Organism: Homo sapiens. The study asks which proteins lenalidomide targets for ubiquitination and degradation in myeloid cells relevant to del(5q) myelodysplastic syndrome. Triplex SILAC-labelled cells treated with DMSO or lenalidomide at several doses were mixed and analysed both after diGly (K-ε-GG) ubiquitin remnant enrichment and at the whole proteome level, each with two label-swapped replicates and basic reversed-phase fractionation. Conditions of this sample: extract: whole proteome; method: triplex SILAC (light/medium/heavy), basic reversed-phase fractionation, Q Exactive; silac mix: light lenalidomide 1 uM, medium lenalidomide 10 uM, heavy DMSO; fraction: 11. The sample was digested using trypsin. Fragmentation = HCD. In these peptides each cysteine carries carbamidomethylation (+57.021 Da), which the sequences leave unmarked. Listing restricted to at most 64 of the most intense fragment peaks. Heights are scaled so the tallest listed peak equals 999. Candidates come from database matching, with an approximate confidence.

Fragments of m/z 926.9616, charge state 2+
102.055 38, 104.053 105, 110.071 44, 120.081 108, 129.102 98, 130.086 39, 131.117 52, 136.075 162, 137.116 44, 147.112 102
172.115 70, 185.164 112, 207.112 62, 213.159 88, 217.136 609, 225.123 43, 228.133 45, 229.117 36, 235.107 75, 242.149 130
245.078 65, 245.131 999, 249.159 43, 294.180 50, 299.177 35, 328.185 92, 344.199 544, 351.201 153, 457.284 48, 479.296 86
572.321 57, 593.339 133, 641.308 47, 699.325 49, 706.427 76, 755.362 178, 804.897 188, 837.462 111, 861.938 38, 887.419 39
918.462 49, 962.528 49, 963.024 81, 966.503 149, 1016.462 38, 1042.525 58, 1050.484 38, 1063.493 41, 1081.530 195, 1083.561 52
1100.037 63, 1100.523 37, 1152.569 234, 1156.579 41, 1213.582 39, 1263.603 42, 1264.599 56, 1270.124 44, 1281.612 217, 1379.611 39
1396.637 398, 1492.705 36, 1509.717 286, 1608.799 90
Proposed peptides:
1) MLVLDEADEMLNKGFK [firm, 99%]
Modified residues: none
Chemical formula: C81H133N19O26S2
Mass error: -1.3 ppm
Explained intensity: 80%
Bonds covered: 14 of 15
Source protein: Eukaryotic initiation factor 4A-III (EIF4A3, P38919)
Position in protein: 183-198
Species: Homo sapiens
Measured neutral mass: 1851.909 Da
Stretches of unproven order: M1-L2
Peak assignments: 245.131 [b2] | 217.136 [a2] | 344.199 [b3] | 1396.637 [y12] | 1509.717 [y13] | 1152.569 [y10] | 1281.612 [y11] | 1081.530 [y9] | 804.897 [y14++] | 755.362 [y13++] | 351.201 [y3] | 966.503 [y8] | 593.339 [y5] | 185.164 [internal LV-CO] | 837.462 [y7] | 120.081 [imm F] | 104.053 [imm M] | 147.112 [y1] | 129.102 [y1-H2O] | 328.185 [internal VLD] | 1608.799 [y14] | 213.159 [internal LV] | 479.296 [y4] | 706.427 [y6] | 245.078 [internal DE] | 1264.599 [y11-H2O M+1] | 294.180 [y2] | 457.284 [b4] | 641.308 [y11++] | 228.133 [internal LN] | 1263.603 [y11-H2O] | 887.419 [b8] | 1379.611 [y12-NH3] | 130.086 [y1-NH3] | 102.055 [imm E] | 1016.462 [b9] | 229.117 [internal LD] | 1492.705 [y13-NH3]